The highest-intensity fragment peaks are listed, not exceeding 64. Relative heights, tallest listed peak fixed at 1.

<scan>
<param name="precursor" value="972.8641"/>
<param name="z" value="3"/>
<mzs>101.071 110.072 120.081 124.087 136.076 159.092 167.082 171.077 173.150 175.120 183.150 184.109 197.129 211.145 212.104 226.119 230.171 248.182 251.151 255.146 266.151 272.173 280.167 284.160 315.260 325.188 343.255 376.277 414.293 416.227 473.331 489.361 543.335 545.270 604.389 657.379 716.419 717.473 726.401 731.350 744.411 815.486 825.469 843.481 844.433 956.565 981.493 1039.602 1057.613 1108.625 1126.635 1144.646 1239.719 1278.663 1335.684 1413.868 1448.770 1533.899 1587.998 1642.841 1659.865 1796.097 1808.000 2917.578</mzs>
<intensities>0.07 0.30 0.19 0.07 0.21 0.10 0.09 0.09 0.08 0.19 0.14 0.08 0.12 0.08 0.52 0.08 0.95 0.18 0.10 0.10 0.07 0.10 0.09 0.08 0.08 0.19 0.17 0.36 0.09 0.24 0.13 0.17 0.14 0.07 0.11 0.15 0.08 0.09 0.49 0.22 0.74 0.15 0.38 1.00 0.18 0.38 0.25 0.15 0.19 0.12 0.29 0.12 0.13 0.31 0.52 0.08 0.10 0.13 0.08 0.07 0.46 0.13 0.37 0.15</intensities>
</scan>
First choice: (tmt)-IAENSVITSLPNIGPSLHLWEGSPR (confidence 0.99)
Chemical formula: C128[13C]4H211N34[15N]O39
Calculated mass: 2915.5708 Da
Bonds covered: 20 of 24
Observed mass: 2915.570 Da
Order taken from the database: P11-N12, P15-L17, G22-S23
Identified fragments: 843.48 b6 | 230.17 tag ion | 744.41 b5 | 212.10 int PN | 1335.68 y12 | 726.40 b5-H2O | 1659.87 y15 | 956.57 b7 | 825.47 b6-H2O | 1278.66 y11 | 110.07 immonium H | 1126.64 b9-H2O | 981.49 y8 | 416.23 y4 | 731.35 y6 | 175.12 y1 | 1057.61 b8 | 325.19 int LPN | 844.43 y7 | 343.26 b1 | 657.38 b4 | 1039.60 b8-H2O | 815.49 a6 | 543.34 b3 | 183.15 int LP-CO | 1239.72 b10-H2O | 1144.65 b9 | 1448.77 y13 | 272.17 y2 | 255.15 y2-NH3 | 251.15 int LH | 159.09 immonium W | 414.29 b2 | 315.26 a1 | 716.42 a5 | 184.11 int PN-CO | 211.15 int LP | 1642.84 y15-NH3 | 545.27 y5

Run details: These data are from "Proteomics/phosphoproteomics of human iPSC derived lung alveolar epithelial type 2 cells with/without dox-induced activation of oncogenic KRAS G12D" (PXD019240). Sample organism: Homo sapiens. Conditions of this sample: strain: iPSC line with NKX2-1 GFP and SFTPC tdTomato reporters; material: iPSC-derived alveolar epithelial type 2 cells; genotype: doxycycline-inducible KRAS G12D in AAVS1; extract: whole proteome; tmt mix: doxycycline vs vehicle. Proteins were cut into peptides with trypsin. Run on Q Exactive HF-X. Fragment m/z values are singly charged equivalents where a charge could be assigned, and as recorded otherwise.